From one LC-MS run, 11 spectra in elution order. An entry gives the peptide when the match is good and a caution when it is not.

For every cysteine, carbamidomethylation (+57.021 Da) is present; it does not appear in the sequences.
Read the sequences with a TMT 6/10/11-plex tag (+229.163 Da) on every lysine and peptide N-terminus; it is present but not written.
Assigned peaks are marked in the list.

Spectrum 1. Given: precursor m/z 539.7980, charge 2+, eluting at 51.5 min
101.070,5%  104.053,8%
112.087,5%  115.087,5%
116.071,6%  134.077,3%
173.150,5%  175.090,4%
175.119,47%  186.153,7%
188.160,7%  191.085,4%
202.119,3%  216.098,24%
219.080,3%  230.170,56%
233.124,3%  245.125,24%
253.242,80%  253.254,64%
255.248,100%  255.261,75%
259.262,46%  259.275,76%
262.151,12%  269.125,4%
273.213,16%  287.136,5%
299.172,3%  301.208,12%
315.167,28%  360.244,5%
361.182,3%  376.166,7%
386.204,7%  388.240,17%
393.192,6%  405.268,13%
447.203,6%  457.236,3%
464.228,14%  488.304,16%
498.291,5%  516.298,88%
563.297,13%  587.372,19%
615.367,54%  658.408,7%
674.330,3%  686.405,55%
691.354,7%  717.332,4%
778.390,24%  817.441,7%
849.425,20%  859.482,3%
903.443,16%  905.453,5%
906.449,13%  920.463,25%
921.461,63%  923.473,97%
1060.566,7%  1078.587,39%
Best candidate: not identified
Precursor neutral mass: 1077.581 Da

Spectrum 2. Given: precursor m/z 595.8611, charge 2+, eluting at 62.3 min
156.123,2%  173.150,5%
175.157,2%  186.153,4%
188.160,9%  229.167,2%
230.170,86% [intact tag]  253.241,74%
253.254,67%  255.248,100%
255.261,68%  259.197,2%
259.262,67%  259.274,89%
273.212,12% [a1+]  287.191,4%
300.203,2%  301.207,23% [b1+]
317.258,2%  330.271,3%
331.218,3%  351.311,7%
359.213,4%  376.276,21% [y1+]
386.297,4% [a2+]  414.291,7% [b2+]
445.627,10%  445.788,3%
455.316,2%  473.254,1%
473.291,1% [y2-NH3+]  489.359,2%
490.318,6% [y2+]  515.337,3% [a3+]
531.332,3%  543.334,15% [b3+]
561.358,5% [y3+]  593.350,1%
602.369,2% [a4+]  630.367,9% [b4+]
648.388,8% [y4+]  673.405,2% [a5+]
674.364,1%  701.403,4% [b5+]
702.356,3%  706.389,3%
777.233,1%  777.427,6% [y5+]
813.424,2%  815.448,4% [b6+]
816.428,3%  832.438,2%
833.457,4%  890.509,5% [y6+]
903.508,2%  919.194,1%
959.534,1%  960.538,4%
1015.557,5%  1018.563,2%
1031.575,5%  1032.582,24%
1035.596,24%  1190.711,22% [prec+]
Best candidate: AIESANK
Chance of being right: 0.90
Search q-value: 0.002 | Precursor neutral mass: 1189.708 Da

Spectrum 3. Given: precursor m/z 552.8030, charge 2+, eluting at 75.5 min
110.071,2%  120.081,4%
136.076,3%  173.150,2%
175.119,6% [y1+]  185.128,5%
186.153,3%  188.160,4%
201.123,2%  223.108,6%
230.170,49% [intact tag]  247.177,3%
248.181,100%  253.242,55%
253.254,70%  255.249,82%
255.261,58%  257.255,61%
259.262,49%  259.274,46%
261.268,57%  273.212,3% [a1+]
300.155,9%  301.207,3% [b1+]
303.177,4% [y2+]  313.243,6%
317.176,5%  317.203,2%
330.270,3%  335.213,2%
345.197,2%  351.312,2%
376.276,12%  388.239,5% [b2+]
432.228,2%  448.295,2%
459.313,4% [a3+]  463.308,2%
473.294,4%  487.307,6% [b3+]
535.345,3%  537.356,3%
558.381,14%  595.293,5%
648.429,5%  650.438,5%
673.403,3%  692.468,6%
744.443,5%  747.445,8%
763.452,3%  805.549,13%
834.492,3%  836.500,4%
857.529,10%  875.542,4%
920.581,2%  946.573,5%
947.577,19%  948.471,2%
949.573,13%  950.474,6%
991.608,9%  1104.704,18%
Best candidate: ASVWEQR
Chance of being right: 0.65
Precursor neutral mass: 1103.591 Da

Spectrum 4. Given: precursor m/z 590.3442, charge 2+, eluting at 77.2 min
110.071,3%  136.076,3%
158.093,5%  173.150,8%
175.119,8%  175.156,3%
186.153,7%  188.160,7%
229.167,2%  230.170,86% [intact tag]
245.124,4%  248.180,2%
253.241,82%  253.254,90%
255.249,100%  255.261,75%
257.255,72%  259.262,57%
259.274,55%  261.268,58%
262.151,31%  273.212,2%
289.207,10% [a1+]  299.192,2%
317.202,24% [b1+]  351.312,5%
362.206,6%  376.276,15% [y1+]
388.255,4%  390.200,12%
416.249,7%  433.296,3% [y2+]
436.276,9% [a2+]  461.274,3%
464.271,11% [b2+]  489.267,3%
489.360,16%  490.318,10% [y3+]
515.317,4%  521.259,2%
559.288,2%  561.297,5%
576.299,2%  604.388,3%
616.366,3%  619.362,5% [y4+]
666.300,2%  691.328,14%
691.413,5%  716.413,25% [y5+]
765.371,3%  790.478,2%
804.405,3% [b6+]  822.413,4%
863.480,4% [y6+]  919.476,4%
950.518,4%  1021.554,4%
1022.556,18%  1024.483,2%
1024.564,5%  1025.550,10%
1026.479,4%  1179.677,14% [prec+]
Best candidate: SFPEGGK
Chance of being right: 0.90
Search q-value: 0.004 | Precursor neutral mass: 1178.674 Da

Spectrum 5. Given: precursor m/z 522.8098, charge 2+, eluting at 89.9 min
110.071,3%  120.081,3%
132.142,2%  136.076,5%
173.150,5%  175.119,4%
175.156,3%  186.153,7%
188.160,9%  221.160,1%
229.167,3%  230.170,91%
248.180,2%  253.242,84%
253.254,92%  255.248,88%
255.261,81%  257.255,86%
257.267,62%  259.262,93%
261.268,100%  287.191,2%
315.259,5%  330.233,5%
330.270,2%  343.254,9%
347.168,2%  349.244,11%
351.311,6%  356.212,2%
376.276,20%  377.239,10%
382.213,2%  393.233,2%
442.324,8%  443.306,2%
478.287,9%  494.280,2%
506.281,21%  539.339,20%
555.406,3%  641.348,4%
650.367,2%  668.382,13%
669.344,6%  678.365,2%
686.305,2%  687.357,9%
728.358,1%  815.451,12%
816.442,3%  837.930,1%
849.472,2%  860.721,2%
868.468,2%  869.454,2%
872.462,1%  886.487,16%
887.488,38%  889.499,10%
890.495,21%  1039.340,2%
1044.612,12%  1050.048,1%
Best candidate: no reliable match
Precursor neutral mass: 1043.605 Da

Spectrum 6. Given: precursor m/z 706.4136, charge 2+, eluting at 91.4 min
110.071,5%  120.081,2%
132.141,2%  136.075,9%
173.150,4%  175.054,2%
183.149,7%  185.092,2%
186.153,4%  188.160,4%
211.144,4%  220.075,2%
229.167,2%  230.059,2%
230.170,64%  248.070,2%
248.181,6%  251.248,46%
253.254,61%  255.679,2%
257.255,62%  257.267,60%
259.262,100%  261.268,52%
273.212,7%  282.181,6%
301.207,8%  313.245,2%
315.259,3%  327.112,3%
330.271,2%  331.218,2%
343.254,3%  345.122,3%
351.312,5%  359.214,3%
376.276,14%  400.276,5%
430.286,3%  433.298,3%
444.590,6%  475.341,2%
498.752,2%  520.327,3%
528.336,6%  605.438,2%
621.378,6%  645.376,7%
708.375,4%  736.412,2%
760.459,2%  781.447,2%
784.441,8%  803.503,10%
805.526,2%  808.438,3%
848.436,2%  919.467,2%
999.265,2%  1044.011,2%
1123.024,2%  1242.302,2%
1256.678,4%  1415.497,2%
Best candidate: no reliable match
Precursor neutral mass: 1410.813 Da

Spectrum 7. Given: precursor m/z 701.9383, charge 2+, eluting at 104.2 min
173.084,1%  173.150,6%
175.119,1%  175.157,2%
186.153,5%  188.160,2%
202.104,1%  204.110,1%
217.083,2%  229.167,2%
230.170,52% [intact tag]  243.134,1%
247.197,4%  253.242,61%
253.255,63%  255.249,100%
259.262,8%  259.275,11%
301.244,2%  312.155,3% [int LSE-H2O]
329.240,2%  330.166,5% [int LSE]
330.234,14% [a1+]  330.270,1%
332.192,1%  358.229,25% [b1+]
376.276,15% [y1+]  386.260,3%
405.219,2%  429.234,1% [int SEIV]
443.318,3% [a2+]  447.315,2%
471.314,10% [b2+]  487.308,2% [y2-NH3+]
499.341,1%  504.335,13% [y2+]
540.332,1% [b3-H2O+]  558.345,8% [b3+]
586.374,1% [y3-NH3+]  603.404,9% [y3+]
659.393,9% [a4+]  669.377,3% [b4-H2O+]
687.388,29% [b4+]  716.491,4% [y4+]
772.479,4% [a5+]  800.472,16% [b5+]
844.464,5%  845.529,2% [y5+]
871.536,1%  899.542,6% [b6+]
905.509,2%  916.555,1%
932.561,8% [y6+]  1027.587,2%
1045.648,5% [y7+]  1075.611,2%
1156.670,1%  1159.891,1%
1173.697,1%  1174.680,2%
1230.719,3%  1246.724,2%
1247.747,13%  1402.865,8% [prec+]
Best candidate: QLSEIVQK
Chance of being right: 0.98
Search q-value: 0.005 | Precursor neutral mass: 1401.862 Da

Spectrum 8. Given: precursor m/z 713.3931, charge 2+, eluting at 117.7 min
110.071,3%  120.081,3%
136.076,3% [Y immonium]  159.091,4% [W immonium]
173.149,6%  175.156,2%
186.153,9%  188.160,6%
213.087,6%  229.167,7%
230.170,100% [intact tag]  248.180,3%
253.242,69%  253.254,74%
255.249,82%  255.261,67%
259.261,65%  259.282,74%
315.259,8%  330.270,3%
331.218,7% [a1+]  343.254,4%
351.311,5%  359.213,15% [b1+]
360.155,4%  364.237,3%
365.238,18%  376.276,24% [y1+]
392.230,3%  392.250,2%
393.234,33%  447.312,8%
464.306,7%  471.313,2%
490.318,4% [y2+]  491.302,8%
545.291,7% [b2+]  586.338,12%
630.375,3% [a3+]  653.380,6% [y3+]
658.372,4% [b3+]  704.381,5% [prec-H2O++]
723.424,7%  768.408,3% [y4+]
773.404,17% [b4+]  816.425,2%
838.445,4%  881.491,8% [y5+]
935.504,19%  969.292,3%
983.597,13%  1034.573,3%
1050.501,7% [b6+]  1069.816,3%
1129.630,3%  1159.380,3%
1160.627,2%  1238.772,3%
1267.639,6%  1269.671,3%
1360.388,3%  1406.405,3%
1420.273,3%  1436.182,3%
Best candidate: EWLDYNK
Chance of being right: 0.80
Precursor neutral mass: 1424.772 Da

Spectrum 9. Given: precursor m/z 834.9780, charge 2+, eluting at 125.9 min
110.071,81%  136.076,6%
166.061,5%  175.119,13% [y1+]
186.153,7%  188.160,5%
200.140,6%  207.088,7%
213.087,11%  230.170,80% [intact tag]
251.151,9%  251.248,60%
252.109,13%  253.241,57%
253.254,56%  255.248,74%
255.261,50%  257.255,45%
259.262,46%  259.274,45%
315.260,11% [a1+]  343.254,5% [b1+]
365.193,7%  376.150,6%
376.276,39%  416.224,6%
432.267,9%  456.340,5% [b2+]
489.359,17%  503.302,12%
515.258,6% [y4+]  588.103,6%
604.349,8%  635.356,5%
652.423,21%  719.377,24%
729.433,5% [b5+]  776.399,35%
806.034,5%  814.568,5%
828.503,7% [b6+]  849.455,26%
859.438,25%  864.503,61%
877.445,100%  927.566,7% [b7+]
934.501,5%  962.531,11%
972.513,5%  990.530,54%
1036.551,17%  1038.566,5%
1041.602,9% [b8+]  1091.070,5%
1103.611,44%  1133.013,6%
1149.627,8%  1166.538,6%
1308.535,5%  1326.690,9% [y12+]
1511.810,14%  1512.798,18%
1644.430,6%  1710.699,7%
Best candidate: ILEGSVVNIPQDR
Chance of being right: 0.80
Precursor neutral mass: 1667.941 Da

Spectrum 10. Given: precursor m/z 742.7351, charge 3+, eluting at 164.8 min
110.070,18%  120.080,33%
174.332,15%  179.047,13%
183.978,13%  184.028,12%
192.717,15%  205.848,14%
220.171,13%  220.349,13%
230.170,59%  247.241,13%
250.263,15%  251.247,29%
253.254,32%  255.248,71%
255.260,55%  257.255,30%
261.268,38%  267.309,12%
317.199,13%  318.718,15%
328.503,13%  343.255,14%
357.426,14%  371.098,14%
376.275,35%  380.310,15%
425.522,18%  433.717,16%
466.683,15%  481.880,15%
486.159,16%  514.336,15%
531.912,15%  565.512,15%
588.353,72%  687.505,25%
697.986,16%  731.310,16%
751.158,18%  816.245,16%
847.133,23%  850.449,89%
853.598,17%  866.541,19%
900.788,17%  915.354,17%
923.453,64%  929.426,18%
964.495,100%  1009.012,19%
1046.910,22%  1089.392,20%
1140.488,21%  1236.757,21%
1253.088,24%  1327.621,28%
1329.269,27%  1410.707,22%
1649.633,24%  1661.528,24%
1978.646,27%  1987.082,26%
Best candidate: unidentified
Precursor neutral mass: 2225.183 Da

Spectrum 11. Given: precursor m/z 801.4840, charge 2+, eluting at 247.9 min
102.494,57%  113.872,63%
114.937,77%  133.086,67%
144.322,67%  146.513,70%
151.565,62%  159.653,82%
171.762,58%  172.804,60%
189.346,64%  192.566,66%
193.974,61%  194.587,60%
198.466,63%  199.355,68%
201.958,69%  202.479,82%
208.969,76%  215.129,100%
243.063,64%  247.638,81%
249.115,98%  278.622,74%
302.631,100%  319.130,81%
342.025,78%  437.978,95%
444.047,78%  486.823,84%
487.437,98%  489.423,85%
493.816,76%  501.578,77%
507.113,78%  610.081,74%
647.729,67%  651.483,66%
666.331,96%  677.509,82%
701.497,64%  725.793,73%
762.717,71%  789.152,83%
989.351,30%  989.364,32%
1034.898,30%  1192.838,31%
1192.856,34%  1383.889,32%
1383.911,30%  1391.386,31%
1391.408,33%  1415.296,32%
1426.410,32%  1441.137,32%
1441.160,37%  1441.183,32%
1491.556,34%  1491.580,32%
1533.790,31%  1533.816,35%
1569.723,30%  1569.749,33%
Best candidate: no peptide assigned
Precursor neutral mass: 1600.953 Da

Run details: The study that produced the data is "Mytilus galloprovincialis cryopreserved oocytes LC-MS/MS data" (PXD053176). The analysed material came from Mytilus galloprovincialis. The study tests how two cryoprotectants, dimethyl sulfoxide and ethylene glycol, affect Mediterranean mussel oocytes, either alone with flash freezing or followed by monitored slow freezing, against seawater controls. Oocytes from four females were split into five treatments. The 20 samples were TMT-labelled and pooled, so each run holds a mix of conditions. Sample details: material: oocytes; multiplexed conditions: seawater control, DMSO 1.5 M, ethylene glycol 1.5 M, each cryoprotectant with flash freezing or monitored slow freezing; fraction: 4. enzyme=trypsin. Note that the instrument was LTQ Orbitrap Elite.